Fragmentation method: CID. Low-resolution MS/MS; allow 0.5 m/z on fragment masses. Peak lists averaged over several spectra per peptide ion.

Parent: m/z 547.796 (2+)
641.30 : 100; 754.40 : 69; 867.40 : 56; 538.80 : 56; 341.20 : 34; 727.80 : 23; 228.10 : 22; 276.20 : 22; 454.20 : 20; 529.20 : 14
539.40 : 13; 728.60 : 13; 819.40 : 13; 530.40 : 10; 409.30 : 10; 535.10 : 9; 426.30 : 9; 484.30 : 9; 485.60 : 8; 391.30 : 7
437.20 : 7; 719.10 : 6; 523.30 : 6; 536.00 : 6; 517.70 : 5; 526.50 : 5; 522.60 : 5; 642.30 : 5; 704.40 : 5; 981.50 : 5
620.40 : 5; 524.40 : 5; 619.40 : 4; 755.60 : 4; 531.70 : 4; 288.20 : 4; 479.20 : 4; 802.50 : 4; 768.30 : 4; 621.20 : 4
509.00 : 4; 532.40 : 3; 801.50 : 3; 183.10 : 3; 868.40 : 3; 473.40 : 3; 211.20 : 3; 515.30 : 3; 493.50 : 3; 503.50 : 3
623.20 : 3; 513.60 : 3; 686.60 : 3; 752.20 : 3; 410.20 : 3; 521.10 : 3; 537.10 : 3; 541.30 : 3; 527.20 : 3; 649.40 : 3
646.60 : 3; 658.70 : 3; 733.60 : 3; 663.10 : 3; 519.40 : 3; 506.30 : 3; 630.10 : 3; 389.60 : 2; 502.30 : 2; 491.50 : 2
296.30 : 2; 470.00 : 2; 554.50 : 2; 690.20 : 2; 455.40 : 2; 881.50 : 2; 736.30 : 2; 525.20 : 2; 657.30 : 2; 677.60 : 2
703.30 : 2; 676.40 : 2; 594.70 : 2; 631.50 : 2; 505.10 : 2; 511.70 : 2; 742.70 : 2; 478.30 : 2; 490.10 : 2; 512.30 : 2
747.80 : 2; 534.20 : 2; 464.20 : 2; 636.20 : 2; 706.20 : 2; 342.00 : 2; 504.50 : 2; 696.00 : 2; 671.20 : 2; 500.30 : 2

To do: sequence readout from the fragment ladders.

The precursor has m/z 547.796 and charge 2+, which gives a neutral mass of 1093.577 Da.

y series, read from the C-terminus, starting from water plus a proton (19.018):
y2 276.20: +257.18 = a gap consistent with A + W, or E + K/Q, or R + T
y3 391.30: +115.10 = D
y5 641.30: +250.00 = a gap consistent with C + F, or C + M(+15.99), or H + L/I, or S + Y
y6 754.40: +113.10 = L/I
y7 867.40: +113.00 = L/I
y8 981.50: +114.10 = N
From the final y ion to the full peptide (MH+): 113.08 = L/I

Reading the b ions from the N-terminus, with a proton (1.007) as the start:
b2 228.10: +227.09 = a gap consistent with A + R, or K/Q + V, or L/I + N
b3 341.20: +113.10 = L/I
b4 454.20: +113.00 = L/I
b5 541.30: +87.10 = S
b6 704.40: +163.10 = Y
b7 819.40: +115.00 = D
From the last b ion to the whole peptide (MH+ - H2O): 257.17 = a gap consistent with A + W, or E + K/Q, or R + T

So far the sequence reads LNLLSYD[257.18], with masses in place of the unread parts. Mass does not tell L from I, so L stands for either.

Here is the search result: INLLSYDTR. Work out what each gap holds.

TR weighs 257.149, for the gap of 257.18.
Total: 1093.577 Da calculated, 1093.577 Da from the precursor.

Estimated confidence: very high
Ions assigned: 228.10 is b_2+, 276.20 is y_2+, 341.20 is b_3+, 391.30 is y_3+, 426.30 is a_4+, 454.20 is b_4+, 455.40 is b_4+ isotope, 523.30 is b_5-H2O+, 538.80 is prec-H2O++, 541.30 is b_5+, 641.30 is y_5+, 642.30 is y_5+ isotope, 704.40 is b_6+, 736.30 is y_6-H2O+, 754.40 is y_6+, 755.60 is y_6+ isotope, 819.40 is b_7+, 867.40 is y_7+, 868.40 is y_7+ isotope, 981.50 is y_8+